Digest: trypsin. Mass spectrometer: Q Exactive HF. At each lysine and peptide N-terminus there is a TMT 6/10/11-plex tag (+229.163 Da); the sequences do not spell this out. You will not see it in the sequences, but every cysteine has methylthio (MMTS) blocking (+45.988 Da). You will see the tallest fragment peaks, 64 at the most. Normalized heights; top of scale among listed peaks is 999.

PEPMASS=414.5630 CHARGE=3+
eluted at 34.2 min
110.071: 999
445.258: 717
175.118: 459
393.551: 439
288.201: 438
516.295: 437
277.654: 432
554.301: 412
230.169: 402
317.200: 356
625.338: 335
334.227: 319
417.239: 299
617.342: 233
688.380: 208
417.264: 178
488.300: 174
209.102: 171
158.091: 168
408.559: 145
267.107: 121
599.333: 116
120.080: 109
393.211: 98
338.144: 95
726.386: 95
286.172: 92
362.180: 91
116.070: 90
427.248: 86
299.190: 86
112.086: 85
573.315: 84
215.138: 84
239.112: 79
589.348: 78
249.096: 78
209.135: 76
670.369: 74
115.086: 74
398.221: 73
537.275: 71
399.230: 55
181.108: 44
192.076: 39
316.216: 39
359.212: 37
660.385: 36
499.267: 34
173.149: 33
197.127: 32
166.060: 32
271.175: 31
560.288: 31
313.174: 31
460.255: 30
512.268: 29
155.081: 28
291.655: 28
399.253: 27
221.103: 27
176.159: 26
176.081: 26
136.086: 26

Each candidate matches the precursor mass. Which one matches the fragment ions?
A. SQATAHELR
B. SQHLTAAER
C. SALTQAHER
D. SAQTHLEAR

The answer is A, SQATAHELR. Matches among the b and y ions: 13 for A, 3 for B, 2 for C and 7 for D.

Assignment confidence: 99%
Annotated peaks: 110.071 (H immonium) | 112.086 (R-NH3 immonium) | 158.091 (y_1-NH3) | 175.118 (y_1) | 181.108 (internal AH-CO) | 209.102 (internal AH) | 230.169 (tag ion) | 239.112 (internal HE-CO) | 249.096 (internal HE-H2O) | 267.107 (internal HE) | 271.175 (y_2-NH3) | 277.654 (y_4^2+) | 288.201 (y_2) | 313.174 (y_5^2+) | 317.200 (b_1) | 338.144 (internal AHE) | 399.230 (y_3-H2O) | 408.559 (prec-H2O^3+) | 417.239 (y_3) | 417.264 (a_2) | 427.248 (b_2-H2O) | 445.258 (b_2) | 488.300 (a_3) | 499.267 (b_3-NH3) | 516.295 (b_3) | 537.275 (y_4-NH3) | 554.301 (y_4) | 589.348 (a_4) | 599.333 (b_4-H2O) | 617.342 (b_4) | 625.338 (y_5) | 660.385 (a_5) | 670.369 (b_5-H2O) | 688.380 (b_5) | 726.386 (y_6)